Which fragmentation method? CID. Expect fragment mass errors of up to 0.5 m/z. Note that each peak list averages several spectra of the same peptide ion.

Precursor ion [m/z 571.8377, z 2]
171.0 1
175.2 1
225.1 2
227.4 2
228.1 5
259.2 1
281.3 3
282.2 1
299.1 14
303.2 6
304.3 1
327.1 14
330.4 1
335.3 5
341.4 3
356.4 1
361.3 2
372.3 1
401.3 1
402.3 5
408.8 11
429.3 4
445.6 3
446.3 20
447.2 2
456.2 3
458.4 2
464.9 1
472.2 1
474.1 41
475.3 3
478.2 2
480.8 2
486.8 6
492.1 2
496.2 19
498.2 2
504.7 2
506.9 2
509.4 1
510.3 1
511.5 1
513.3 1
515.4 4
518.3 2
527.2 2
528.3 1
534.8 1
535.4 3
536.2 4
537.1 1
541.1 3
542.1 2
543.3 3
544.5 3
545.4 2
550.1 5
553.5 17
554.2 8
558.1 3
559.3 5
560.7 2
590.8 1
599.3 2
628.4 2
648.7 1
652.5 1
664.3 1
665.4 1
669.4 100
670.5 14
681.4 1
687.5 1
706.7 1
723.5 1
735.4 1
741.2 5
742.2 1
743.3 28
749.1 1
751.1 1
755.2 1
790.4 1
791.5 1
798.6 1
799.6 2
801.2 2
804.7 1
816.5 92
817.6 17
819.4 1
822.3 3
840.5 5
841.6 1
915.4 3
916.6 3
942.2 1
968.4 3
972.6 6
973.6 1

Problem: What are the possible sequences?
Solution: GLGVFPGLVQR
Confidence: 0.99
Also possible: none

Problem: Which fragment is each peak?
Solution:
b3+: 228.1
a4+: 299.1
y2+: 303.2
b4+: 327.1
y6++: 335.3
y3+: 402.3
y7++: 408.8
a5+: 446.3
b5-H2O+: 456.2
y8++: 458.4
b5+: 474.1
b5+ iso1: 475.3
y9++: 486.8
y4+: 515.4
y6+: 669.4
y6+ iso1: 670.5
y7+: 816.5
y7+ iso1: 817.6
b9+: 840.5
b9+ iso1: 841.6
y9+: 972.6
y9+ iso1: 973.6

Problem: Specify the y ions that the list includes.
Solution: y2, y3, y4, y6, y7, y8 and y9.

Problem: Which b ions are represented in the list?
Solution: b3, b4, b5 and b9.